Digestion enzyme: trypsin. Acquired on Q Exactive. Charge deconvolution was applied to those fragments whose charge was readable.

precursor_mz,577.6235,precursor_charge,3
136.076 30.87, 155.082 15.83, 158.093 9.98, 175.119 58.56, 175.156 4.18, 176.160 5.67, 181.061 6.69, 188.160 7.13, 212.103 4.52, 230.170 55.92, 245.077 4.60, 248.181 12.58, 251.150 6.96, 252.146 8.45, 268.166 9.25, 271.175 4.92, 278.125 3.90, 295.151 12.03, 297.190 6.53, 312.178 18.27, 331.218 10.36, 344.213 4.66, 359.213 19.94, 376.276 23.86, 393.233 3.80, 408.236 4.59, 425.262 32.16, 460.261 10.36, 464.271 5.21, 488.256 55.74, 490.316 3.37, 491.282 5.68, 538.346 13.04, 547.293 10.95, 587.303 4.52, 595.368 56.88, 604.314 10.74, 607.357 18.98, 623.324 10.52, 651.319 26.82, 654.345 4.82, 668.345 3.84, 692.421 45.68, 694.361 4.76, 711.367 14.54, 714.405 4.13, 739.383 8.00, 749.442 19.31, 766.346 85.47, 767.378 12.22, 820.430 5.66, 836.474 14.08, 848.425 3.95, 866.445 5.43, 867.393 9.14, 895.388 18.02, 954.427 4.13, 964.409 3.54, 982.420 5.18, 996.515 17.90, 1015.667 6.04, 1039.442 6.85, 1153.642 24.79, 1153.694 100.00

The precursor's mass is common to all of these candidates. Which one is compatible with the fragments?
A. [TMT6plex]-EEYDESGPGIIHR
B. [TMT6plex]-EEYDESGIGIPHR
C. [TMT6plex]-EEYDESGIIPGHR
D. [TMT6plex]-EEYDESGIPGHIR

[TMT6plex]-EEYDESGPGIIHR, listed as A. b and y ions matched: 15 for A, 12 for B, 12 for C and 12 for D.

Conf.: very high
Ions assigned: 136.08 = imm. Y; 155.08 = internal GP; 158.09 = y1-NH3+; 175.12 = y1+; 212.10 = internal GPG; 230.17 = intact tag; 245.08 = internal DE; 251.15 = internal IH; 268.17 = internal PGI; 295.15 = y2-NH3+; 312.18 = y2+; 331.22 = a1+; 359.21 = b1+; 408.24 = y3-NH3+; 425.26 = y3+; 460.26 = a2+; 488.26 = b2+; 538.35 = y4+; 595.37 = y5+; 623.32 = a3+; 651.32 = b3+; 692.42 = y6+; 749.44 = y7+; 766.35 = b4+; 836.47 = y8+; 867.39 = a5+; 895.39 = b5+; 954.43 = a6+; 964.41 = b6-H2O+; 982.42 = b6+; 1039.44 = b7+